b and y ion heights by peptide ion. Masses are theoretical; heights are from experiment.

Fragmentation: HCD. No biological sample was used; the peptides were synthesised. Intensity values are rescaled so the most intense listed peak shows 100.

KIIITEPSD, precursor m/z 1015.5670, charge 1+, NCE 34
picco 221.0768 int. 20 <y2+>
picco 242.1863 int. 13 <b2+>
picco 318.1296 int. 100 <y3+>
picco 355.2704 int. 53 <b3+>
picco 447.1722 int. 7 <y4+>
picco 468.3544 int. 41 <b4+>
picco 548.2198 int. 3 <y5+>
picco 569.4021 int. 22 <b5+>
picco 661.3039 int. 4 <y6+>
picco 698.4447 int. 68 <b6+>
picco 774.3880 int. 1 <y7+>
picco 795.4974 int. 4 <b7+>
picco 882.5295 int. 2 <b8+>

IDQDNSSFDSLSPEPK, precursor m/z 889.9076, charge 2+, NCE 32
picco 147.1128 int. 5 <y1+>
picco 229.1183 int. 15 <b2+>
picco 244.1656 int. 100 <y2+>
picco 357.1768 int. 8 <b3+>
picco 373.2082 int. 3 <y3+>
picco 470.2609 int. 69 <y4+>
picco 472.2038 int. 8 <b4+>
picco 557.2930 int. 55 <y5+>
picco 586.2467 int. 3 <b5+>
picco 670.3770 int. 8 <y6+>
picco 673.2787 int. 2 <b6+>
picco 757.4091 int. 26 <y7+>
picco 872.4360 int. 23 <y8+>
picco 1019.5044 int. 21 <y9+>
picco 1106.5364 int. 27 <y10+>
picco 1193.5685 int. 19 <y11+>
picco 1307.6113 int. 13 <y12+>
picco 1406.6071 int. 2 <b13+>
picco 1422.6383 int. 13 <y13+>
picco 1665.7239 int. 2 <y15+>

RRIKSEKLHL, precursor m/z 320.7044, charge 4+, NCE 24
picco 132.1019 int. 13 <y1+>
picco 157.1084 int. 1 <b2++>
picco 257.4926 int. 2 <b6+++>
picco 269.1608 int. 7 <y2+>
picco 277.6979 int. 2 <b4++>
picco 300.1909 int. 6 <b7+++>
picco 382.2449 int. 6 <y3+>
picco 383.5719 int. 100 <b9+++>
picco 385.7352 int. 10 <b6++>
picco 449.7827 int. 5 <b7++>
picco 506.3247 int. 3 <b8++>
picco 510.3398 int. 3 <y4+>

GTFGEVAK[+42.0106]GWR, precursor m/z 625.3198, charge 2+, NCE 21
picco 175.1190 int. 23 <y1+>
picco 361.1983 int. 8 <y2+>
picco 363.1663 int. 8 <b4+>
picco 418.2197 int. 63 <y3+>
picco 444.2403 int. 9 <y7++>
picco 492.2089 int. 21 <b5+>
picco 546.2853 int. 100 <y9++>
picco 588.3253 int. 37 <y4+>
picco 591.2773 int. 24 <b6+>
picco 659.3624 int. 87 <y5+>
picco 662.3144 int. 11 <b7+>
picco 758.4308 int. 74 <y6+>
picco 832.4199 int. 27 <b8+>
picco 887.4734 int. 28 <y7+>
picco 944.4948 int. 59 <y8+>
picco 1075.5208 int. 10 <b10+>

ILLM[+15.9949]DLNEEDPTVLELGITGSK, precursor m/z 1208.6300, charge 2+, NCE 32
picco 227.1754 int. 50 <b2+>
picco 234.1448 int. 4 <y2+>
picco 291.1663 int. 22 <y3+>
picco 340.2595 int. 28 <b3+>
picco 392.2140 int. 63 <y4+>
picco 487.2949 int. 24 <b4+>
picco 505.2980 int. 17 <y5+>
picco 562.3195 int. 58 <y6+>
picco 602.3218 int. 39 <b5+>
picco 675.4036 int. 55 <y7+>
picco 715.4059 int. 16 <b6+>
picco 804.4462 int. 48 <y8+>
picco 829.4488 int. 5 <b7+>
picco 917.5302 int. 75 <y9+>
picco 958.4914 int. 12 <b8+>
picco 1016.5986 int. 12 <y10+>
picco 1087.5339 int. 4 <b9+>
picco 1117.6464 int. 4 <y11+>
picco 1202.5609 int. 12 <b10+>
picco 1214.6991 int. 100 <y12+>
picco 1329.7261 int. 39 <y13+>
picco 1587.8112 int. 10 <y15+>
picco 1701.8541 int. 16 <y16+>

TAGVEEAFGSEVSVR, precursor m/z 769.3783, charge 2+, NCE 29
picco 173.0921 int. 20 <b2+>
picco 175.1190 int. 10 <y1+>
picco 230.1135 int. 56 <b3+>
picco 274.1874 int. 4 <y2+>
picco 329.1819 int. 24 <b4+>
picco 361.2194 int. 20 <y3+>
picco 458.2245 int. 14 <b5+>
picco 460.2878 int. 12 <y4+>
picco 587.2672 int. 9 <b6+>
picco 589.3304 int. 8 <y5+>
picco 605.2910 int. 3 <y11++>
picco 658.3043 int. 11 <b7+>
picco 676.3624 int. 20 <y6+>
picco 733.3839 int. 100 <y7+>
picco 805.3727 int. 6 <b8+>
picco 880.4523 int. 98 <y8+>
picco 951.4894 int. 72 <y9+>
picco 1080.5320 int. 63 <y10+>
picco 1209.5746 int. 91 <y11+>
picco 1308.6431 int. 6 <y12+>
picco 1365.6644 int. 15 <y13+>

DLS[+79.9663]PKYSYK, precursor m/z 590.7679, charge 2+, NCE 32
picco 147.1128 int. 65 <y1+>
picco 229.1183 int. 12 <b2+>
picco 310.1761 int. 21 <y2+>
picco 393.2133 int. 34 <y6++>
picco 396.1166 int. 8 <b3+>
picco 397.2082 int. 17 <y3+>
picco 476.7124 int. 12 <y7++>
picco 560.2715 int. 31 <y4+>
picco 688.3665 int. 12 <y5+>
picco 785.4192 int. 100 <y6+>
picco 871.3597 int. 8 <b7+>

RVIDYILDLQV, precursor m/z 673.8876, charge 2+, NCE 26
picco 246.1448 int. 16 <y2+>
picco 359.2289 int. 7 <y3+>
picco 380.7213 int. 7 <b6++>
picco 437.2633 int. 11 <b7++>
picco 494.7767 int. 13 <b8++>
picco 551.3188 int. 7 <b9++>
picco 647.3511 int. 14 <b5+>
picco 760.4352 int. 37 <b6+>
picco 873.5193 int. 31 <b7+>
picco 988.5462 int. 100 <b8+>
picco 1101.6302 int. 52 <b9+>
picco 1229.6888 int. 4 <b10+>